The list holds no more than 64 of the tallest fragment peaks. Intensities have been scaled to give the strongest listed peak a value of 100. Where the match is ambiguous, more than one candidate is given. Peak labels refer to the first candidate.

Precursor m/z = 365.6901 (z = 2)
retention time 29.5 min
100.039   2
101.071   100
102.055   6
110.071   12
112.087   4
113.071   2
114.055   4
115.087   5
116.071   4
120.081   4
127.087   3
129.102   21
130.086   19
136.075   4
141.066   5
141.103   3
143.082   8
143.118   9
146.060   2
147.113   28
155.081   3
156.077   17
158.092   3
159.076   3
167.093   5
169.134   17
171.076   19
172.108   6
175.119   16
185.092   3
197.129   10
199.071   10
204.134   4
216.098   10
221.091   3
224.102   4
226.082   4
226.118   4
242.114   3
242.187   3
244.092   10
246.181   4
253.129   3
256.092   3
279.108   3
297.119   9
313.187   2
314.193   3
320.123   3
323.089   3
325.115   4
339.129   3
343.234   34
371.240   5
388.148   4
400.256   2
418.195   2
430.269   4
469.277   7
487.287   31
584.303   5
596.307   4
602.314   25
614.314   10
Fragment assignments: 101.071 (a1); 343.234 (y3); 487.287 (y5); 147.113 (y1); 602.314 (y6); 129.102 (y1-H2O); 130.086 (y1-NH3); 169.134 (int. PV-CO); 197.129 (int. PV); 216.098 (a2); 244.092 (b2); 469.277 (y5-H2O); 584.303 (y6-H2O); 246.181 (y2); 224.102 (int. GSP-H2O); 226.082 (b2-H2O); 388.148 (b4); 430.269 (y4); 242.114 (int. GSP); 185.092 (int. SP)
Candidate: [+57.0215]-ADGSPVK
Probability correct: 0.85
Competing matches: something else (0.15)
Mass error: -0.1 ppm | Backbone bonds with an ion: 6 of 6 | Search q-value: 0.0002 | Order taken from the database: none

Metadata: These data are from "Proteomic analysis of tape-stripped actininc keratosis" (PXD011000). Organism: Homo sapiens. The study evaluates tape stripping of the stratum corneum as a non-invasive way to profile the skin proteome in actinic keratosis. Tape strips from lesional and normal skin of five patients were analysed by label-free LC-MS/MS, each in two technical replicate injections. The sample: material: skin stratum corneum (tape strip); clinical group: actinic keratosis lesion. Digestion protease: trypsin. These are HCD spectra acquired on Q Exactive.